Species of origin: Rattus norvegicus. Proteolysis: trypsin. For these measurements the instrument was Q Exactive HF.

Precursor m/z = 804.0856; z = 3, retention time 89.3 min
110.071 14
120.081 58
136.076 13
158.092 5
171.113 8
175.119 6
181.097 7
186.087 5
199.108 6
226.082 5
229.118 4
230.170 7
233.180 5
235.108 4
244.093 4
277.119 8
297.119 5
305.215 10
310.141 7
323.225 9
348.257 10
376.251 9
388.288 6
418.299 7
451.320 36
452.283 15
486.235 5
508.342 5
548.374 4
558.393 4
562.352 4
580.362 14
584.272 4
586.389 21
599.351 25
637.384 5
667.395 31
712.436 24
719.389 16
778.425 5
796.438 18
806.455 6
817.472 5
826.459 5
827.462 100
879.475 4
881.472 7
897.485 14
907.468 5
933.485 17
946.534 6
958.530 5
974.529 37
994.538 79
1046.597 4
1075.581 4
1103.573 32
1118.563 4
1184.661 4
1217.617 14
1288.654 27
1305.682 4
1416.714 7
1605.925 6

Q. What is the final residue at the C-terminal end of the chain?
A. Lysine, K.

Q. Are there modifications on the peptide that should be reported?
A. Yes, as follows: a TMTpro tag on the N-terminus and a TMTpro tag on K15.

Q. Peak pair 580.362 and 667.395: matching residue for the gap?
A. The residue mass of serine (S) is 87.032, which matches the gap of 87.033.

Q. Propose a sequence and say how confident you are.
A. (tmtpro)-FFLDFENAQPTESEK(tmtpro) (prob. 99%)

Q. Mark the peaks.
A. y1 451.320, y2 580.362, y3 667.395, y4 796.438, y5 897.485, y6 994.538, b1 452.283, b2 599.351, b3 712.436, b4 827.462, b5 974.529, b6 1103.573, b7 1217.617, b8 1288.654, b9 1416.714, y2-H2O 562.352, y4-H2O 778.425, y5-H2O 879.475, a5 946.534, a6 1075.581, NA-CO internal 158.092, PT-CO internal 171.113, PT-H2O internal 181.097, NA internal 186.087, PT internal 199.108, EN-H2O internal 226.082, LD internal 229.118, EN internal 244.093, FE internal 277.119, imm(F) 120.081, cleaved tag 305.215

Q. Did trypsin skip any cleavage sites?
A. Zero.

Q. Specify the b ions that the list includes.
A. b1, b2, b3, b4, b5, b6, b7, b8 and b9.

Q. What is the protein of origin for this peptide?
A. Fam49b protein (Cyrib, B2GUZ9), residues 19 to 33.